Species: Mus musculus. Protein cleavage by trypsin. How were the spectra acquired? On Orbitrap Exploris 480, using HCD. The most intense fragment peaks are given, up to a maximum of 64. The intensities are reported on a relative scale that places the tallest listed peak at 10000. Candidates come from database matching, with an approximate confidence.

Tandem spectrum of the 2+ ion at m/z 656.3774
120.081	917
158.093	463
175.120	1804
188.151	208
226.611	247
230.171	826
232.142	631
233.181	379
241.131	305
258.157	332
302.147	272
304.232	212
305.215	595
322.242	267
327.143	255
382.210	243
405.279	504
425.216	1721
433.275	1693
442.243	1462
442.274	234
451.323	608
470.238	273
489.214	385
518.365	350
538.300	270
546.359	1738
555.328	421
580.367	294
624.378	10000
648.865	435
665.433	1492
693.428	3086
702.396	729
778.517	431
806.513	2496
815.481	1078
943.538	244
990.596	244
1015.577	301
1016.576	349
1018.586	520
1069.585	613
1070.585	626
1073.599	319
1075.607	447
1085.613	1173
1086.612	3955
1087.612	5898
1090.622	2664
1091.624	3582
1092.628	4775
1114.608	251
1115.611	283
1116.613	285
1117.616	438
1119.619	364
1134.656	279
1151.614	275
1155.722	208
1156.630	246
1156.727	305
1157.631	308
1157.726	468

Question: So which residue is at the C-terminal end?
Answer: Arginine, i.e. R.

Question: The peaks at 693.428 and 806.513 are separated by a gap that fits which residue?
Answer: The distance between the peaks is 113.085, which fits the residue mass of leucine or isoleucine (L/I), 113.084.

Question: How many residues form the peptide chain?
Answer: It has 8 residues.

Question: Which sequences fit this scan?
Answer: (+304.21)-QLFLPSM(+15.99)R [99%]

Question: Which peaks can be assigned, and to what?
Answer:
120.081: immonium F
158.093: y1-NH3
175.120: y1
258.157: y2-CH4SO
305.215: cleaved tag
405.279: a1
433.275: b1
442.243: y4-CH4SO
489.214: y4-NH3
518.365: a2
546.359: b2
555.328: y5-CH4SO
624.378: prec-CH4SO(2+)
665.433: a3
693.428: b3
702.396: y6-CH4SO
778.517: a4
806.513: b4
815.481: y7-CH4SO
990.596: b6
1119.619: b7-H2O

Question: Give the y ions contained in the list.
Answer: y1.

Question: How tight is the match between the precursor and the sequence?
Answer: The error is +4.7 ppm relative to the theoretical m/z of 656.3743.

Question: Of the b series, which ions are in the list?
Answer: b1, b2, b3, b4 and b6.